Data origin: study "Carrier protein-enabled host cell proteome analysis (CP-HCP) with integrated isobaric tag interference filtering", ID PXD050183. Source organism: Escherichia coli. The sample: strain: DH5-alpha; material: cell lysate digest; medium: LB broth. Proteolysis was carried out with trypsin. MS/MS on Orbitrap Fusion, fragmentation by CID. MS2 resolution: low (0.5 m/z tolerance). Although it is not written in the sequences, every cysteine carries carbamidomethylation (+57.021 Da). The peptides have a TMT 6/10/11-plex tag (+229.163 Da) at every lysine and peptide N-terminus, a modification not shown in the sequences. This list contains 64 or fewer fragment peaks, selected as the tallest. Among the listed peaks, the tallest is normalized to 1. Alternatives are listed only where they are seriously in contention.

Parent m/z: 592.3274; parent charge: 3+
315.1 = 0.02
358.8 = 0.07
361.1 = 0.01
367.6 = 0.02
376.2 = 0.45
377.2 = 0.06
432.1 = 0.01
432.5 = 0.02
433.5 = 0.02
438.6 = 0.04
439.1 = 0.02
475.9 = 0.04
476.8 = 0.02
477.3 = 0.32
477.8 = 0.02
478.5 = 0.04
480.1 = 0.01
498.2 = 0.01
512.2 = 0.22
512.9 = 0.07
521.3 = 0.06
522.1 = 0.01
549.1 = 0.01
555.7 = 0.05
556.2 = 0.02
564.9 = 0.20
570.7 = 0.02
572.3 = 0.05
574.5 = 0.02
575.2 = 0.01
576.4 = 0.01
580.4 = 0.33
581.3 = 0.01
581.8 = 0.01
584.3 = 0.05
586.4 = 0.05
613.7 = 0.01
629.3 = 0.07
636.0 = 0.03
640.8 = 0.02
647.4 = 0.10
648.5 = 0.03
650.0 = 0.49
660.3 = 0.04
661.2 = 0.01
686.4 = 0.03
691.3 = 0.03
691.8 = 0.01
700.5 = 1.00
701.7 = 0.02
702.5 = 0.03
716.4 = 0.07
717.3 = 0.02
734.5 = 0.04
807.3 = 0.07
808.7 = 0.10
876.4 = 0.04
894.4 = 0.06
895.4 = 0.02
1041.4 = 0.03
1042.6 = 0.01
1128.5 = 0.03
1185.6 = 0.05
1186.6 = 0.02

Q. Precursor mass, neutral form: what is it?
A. The neutral mass is 1773.960 Da, from (m/z − 1.00728) × 3.

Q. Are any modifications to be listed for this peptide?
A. No.

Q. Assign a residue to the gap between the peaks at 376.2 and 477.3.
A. Subtraction gives 101.1, which matches the residue mass of threonine (T) (101.0).

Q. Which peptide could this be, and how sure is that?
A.
1) QNGMFSFSGLTK - very high, 99%

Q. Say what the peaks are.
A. 376.2 = y1; 477.3 = y2; 647.4 = y4; 734.5 = y5; 660.3 = b4; 807.3 = b5; 894.4 = b6; 1041.4 = b7; 521.3 = b7 2+; 1128.5 = b8; 564.9 = b8 2+; 1185.6 = b9; 650.0 = b10 2+; 700.5 = b11 2+; 572.3 = y3-H2O; 629.3 = y4-H2O; 716.4 = y5-H2O; 876.4 = b6-H2O; 555.7 = b8-H2O 2+; 584.3 = b9-H2O 2+; 691.3 = b11-H2O 2+; 512.2 = b3-NH3 or b7-H2O 2+; 377.2 = y1 M+1; 648.5 = y4 M+1; 661.2 = b4 M+1; 717.3 = y5-H2O M+1; 895.4 = b6 M+1; 1042.6 = b7 M+1; 1186.6 = b9 M+1